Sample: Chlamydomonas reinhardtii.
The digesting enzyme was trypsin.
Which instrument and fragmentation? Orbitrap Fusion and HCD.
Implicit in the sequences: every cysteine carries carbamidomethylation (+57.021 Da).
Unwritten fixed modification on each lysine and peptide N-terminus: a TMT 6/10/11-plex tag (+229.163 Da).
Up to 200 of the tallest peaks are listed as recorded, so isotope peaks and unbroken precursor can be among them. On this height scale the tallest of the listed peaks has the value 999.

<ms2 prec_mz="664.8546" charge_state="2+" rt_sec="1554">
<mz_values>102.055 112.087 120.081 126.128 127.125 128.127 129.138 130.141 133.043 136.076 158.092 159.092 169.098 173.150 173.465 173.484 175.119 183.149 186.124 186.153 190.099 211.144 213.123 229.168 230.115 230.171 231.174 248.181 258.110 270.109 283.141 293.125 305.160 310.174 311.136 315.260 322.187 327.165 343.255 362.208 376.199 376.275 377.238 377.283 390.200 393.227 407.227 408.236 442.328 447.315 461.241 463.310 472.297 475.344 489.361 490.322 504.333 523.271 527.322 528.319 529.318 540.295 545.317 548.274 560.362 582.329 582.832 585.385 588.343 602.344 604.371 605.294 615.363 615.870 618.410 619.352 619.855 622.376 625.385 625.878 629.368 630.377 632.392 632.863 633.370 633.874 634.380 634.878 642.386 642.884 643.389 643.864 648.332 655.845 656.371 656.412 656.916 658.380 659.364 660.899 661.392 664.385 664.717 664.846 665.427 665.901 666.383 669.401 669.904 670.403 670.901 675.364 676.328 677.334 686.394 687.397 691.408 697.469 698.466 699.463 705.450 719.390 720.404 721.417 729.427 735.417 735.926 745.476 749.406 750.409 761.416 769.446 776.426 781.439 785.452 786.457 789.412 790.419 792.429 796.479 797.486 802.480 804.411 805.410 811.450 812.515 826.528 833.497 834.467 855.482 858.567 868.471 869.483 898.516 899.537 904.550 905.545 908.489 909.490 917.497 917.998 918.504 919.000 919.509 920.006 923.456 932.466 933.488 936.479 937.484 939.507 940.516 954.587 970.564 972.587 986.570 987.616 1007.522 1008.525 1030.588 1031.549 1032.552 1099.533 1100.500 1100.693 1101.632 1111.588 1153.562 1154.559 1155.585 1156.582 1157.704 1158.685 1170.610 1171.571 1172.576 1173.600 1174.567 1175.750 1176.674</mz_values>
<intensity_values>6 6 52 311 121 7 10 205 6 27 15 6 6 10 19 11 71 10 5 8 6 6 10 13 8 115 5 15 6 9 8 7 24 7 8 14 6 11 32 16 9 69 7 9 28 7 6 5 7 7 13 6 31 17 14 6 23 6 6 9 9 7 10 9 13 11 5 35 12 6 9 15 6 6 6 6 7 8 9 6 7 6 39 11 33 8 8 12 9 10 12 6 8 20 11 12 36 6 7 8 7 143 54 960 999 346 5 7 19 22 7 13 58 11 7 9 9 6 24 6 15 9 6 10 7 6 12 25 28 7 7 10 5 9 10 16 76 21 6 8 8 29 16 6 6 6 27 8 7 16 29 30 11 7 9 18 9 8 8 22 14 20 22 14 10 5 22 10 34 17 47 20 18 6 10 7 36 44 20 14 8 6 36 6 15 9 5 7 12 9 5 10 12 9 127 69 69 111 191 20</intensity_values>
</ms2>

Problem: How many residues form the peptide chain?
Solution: 10 residues.

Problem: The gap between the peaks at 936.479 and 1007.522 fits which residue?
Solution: The separation is 71.043, consistent with alanine (A) at residue mass 71.037.

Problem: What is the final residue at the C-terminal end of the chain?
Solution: Residue: arginine (R).

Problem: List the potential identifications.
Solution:
1) CASGALFAFR [confident, 99%]

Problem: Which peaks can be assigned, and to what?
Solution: imm(R-17) (112.087); imm(F) (120.081); reporter (126.128); reporter (127.125); reporter (128.127); reporter (129.138); reporter (130.141); imm(C(cam)) (133.043); y_1-17 (158.092); y_1 (175.119); whole tag (230.171); whole tag M+1 (231.174); y_2-17 (305.160); y_2 (322.187); a_1 (362.208); y_3-17 (376.199); b_1 (390.200); y_3 (393.227); b_2 (461.241); y_4-17 (523.271); y_4 (540.295); b_3 (548.274); b_4 (605.294); a_5 (648.332); precursor-18^2 (655.845); b_5 (676.328); b_5 M+1 (677.334); a_6 (761.416); y_7 (781.439); b_6 (789.412); b_6 M+1 (790.419); y_8 (868.471); a_7 (908.489); a_7 M+1 (909.490); b_7 (936.479); b_7 M+1 (937.484); y_9 (939.507); y_9 M+1 (940.516); b_8 (1007.522); b_8 M+1 (1008.525)

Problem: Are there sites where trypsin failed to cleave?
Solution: There are none.

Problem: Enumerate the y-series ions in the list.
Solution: y1, y2, y3, y4, y7, y8 and y9.

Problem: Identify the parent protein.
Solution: SRCR domain-containing protein (CHLRE_06g296300v5, A0A2K3DQM2), residues 456 to 465.

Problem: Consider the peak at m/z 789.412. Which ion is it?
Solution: You are looking at b_6 at m/z 789.412, which corresponds to the first 6 residues (CASGAL), charge 1+.